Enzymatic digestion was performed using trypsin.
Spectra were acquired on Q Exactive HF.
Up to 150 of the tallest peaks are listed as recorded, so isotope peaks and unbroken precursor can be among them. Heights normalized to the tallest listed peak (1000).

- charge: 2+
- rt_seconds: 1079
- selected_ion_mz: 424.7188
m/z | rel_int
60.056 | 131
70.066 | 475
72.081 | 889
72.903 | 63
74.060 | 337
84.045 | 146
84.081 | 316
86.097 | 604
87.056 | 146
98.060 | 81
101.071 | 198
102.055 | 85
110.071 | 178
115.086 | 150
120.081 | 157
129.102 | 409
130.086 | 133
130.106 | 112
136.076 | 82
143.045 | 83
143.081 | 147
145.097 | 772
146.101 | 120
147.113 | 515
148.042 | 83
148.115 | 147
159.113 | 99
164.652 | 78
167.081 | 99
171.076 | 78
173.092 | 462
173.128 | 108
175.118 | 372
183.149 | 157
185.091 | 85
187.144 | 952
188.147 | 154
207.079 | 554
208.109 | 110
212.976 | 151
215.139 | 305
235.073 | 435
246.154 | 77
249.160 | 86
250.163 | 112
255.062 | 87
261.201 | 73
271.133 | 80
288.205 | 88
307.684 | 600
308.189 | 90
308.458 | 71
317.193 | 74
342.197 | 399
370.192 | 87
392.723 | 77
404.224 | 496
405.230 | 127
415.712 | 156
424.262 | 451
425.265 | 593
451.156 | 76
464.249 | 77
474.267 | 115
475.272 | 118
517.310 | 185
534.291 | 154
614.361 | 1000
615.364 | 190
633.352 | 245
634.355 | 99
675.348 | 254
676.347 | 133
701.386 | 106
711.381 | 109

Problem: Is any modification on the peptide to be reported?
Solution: Yes, modified as follows: oxidation on M1.

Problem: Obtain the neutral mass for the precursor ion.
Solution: 847.423 Da; that is (m/z − 1.00728) times 2.

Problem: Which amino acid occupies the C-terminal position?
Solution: Residue: arginine (R).

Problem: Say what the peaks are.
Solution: 175.118 = y1 +R; 246.154 = y2 +A; 317.193 = y3 +A; 404.224 = y4 +S; 517.310 = y5 +L; 614.361 = y6 +P; 307.684 = y6^2+; 701.386 = y7 +S; 235.073 = b2 +M(ox)S; 342.197 = y7-H2O^2+; 171.076 = b2-CH4SO; 207.079 = a2; 415.712 = prec-H2O^2+; 70.066 = immonium P; 86.097 = immonium L/I; 308.189 = y6^2+ 13C; 405.230 = y4 13C; 615.364 = y6 13C

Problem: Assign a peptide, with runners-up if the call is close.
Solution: M(ox)SPLSAAR
Posterior probability: 0.99
Could also be: -

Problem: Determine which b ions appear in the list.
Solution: b2.

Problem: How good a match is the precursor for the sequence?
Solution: The expected m/z is 424.7184, making the error +1.0 ppm.

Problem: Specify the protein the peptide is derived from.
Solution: Polyprenol dehydrogenase (DHRSX, A0AAA9TWU9), residues 1 to 8; it is shared, with other genes numbering 1.

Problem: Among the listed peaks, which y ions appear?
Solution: y1, y2, y3, y4, y5, y6 and y7.